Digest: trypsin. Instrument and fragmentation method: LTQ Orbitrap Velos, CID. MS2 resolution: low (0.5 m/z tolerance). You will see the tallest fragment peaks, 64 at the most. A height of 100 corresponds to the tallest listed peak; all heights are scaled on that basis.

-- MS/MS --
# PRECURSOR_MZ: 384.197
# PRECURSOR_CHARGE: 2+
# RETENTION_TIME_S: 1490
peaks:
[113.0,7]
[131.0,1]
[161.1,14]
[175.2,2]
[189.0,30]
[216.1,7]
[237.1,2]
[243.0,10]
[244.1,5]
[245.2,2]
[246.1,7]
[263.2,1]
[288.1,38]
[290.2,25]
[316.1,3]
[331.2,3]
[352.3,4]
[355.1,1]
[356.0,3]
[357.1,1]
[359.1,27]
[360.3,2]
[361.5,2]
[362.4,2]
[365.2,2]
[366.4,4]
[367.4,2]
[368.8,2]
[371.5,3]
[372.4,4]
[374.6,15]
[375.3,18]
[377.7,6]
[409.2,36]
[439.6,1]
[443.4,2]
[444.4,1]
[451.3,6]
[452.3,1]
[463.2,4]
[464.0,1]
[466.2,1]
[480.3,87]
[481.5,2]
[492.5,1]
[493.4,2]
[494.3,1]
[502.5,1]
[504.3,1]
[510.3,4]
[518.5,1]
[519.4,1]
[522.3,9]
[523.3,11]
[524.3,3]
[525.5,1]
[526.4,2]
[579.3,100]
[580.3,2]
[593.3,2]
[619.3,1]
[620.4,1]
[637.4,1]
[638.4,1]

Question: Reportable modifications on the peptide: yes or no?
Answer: None.

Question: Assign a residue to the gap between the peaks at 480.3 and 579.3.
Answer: Delta = 99.0; match: valine (V) (residue mass 99.1).

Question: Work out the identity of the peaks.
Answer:
161.1 → a2
189.0 → b2
246.1 → y2
288.1 → b3
290.2 → y5 2+
331.2 → a4
359.1 → b4
360.3 → b4 isotope
375.3 → precursor-H2O 2+
409.2 → y3
463.2 → y4-NH3
464.0 → y4-NH3 isotope
480.3 → y4
522.3 → b5
579.3 → y5
580.3 → y5 isotope
593.3 → b6

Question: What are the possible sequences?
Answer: GMVAYAR (99%)

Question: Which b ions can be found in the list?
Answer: b2, b3, b4, b5 and b6.

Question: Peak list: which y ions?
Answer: y2, y3, y4 and y5.

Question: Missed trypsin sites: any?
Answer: Zero missed sites.

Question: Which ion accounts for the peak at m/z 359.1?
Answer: m/z 359.1 is labelled b4, which refers to the first 4 residues (GMVA), charge 1+.